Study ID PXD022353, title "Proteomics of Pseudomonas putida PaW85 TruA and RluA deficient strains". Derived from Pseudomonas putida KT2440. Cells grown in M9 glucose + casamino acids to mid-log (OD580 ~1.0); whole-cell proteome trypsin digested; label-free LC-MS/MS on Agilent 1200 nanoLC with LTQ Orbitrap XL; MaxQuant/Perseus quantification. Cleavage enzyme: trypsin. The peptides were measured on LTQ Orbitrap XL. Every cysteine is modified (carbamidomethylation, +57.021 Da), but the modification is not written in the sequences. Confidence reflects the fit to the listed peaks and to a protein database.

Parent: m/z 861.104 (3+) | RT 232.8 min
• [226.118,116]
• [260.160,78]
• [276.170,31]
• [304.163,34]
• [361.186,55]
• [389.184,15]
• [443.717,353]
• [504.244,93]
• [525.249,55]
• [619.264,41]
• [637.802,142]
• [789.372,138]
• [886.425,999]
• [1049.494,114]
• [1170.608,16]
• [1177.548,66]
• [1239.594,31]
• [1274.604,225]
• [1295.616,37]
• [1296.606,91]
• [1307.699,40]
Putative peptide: FKMPILTFIDTPGAYPGIDAEER
Certainty: probable
Mods: none
Chemical formula: C119H181N27O35S
Theoretical neutral mass: 2580.2934 Da
Explained intensity: 89%
Cleavages seen: 9 of 22
From protein: Acetyl-coenzyme A carboxylase carboxyl transferase subunit alpha (accA, Q88MG4)
Taxon: Pseudomonas putida
Residues whose order the peaks leave open: F1-K2, M3-T11, G13-A14, G17-I18, A20-E21, E22-R23
What each peak is:
• [226.118,116] = int. PGA
• [260.160,78] = n/a
• [276.170,31] = b2
• [304.163,34] = y2
• [361.186,55] = n/a
• [389.184,15] = int. PGAY
• [443.717,353] = y8 2+
• [504.244,93] = y4
• [525.249,55] = y9 2+
• [619.264,41] = y5
• [637.802,142] = y12 2+
• [789.372,138] = y7
• [886.425,999] = y8
• [1049.494,114] = y9
• [1170.608,16] = n/a
• [1177.548,66] = y11
• [1239.594,31] = n/a
• [1274.604,225] = y12
• [1295.616,37] = n/a
• [1296.606,91] = n/a
• [1307.699,40] = b11